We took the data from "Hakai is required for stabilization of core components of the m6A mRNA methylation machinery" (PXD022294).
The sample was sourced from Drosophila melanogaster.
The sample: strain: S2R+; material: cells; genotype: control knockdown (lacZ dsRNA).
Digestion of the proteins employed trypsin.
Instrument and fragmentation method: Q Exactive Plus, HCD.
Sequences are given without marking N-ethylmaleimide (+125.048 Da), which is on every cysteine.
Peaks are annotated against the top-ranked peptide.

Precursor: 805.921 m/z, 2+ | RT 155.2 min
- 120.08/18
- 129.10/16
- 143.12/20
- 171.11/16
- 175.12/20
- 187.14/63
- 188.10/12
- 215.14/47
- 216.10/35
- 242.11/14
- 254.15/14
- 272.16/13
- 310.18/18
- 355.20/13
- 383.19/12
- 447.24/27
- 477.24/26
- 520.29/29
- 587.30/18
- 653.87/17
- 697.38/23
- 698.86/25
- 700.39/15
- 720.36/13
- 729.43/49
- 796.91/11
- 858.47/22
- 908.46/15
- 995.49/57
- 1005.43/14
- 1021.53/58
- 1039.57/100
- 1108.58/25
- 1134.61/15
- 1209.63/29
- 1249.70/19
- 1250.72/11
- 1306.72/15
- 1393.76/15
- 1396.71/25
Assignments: Imm-F = 120.08 | y1 = 175.12 | a2 = 187.14 | b2 = 215.14 | b4 = 477.24 | y11(2+) = 698.86 | y6 = 729.43 | parent-H2O(2+) = 796.91 | y7 = 858.47 | y8 = 1021.53 | y9 = 1134.61 | y11 = 1396.71
Top hit: TIFDIYEPSELKR (90%)
Molecular formula: C74H115N17O23; Calculated mass: 1609.8352 Da; Share of listed intensity explained: 38%; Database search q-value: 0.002; Measured neutral mass: 1609.827 Da
Probably mixed in: NTSGPLPEIIHQFR (2+, m/z 804.93): b2 = 216.10 | y4 = 587.30 | y5 = 700.39 | y8 = 1039.57 | y11 = 1306.72 | y12 = 1393.76